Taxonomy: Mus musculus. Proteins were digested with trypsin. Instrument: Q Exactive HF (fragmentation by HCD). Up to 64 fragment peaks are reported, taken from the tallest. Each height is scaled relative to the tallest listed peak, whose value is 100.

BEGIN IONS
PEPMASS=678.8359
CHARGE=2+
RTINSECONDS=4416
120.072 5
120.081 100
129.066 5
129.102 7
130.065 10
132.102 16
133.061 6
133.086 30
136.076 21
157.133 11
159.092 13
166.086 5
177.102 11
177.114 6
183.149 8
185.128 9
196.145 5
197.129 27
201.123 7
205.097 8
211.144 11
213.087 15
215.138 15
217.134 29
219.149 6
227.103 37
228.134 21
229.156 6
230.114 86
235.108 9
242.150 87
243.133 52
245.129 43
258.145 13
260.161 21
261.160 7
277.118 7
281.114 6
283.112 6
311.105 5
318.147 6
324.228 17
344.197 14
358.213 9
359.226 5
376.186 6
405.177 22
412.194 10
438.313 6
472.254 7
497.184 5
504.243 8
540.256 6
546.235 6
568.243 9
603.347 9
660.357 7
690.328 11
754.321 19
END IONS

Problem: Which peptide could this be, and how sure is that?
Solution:
1. SGLM[+15.9949]YWPFVQL: 99%

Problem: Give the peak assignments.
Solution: 120.081 = imm F | 132.102 = y1 | 136.076 = imm Y | 159.092 = imm W | 242.150 = y2-H2O | 243.133 = y2-NH3 | 258.145 = b3 | 260.161 = y2 | 318.147 = internal GLM[+15.9949] | 344.197 = internal PFV | 359.226 = y3 | 405.177 = b4 | 472.254 = internal PFVQ | 497.184 = internal M[+15.9949]YW | 504.243 = b5-CH4SO | 568.243 = b5 | 603.347 = y5 | 754.321 = b6

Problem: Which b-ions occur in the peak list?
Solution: b3, b4, b5 and b6.